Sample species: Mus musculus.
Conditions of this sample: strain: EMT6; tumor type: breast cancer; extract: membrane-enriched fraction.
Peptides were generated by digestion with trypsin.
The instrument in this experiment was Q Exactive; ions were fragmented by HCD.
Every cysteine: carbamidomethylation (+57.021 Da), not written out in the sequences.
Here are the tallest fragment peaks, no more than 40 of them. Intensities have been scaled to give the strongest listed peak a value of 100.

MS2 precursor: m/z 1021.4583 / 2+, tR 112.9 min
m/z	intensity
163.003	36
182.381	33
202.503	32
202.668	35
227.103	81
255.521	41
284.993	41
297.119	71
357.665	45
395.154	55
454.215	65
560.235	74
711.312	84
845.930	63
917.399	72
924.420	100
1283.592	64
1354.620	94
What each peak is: {"y3": 454.215, "y5": 711.312, "y7": 924.420, "y10": 1283.592, "y11": 1354.620, "b3-H2O": 297.119, "b4-NH3": 395.154, "int(PE)": 227.103, "int(PEFAD)": 560.235}
Best hit: QADPEFADMINVQEFCK (good)
Share of listed intensity explained: 63%
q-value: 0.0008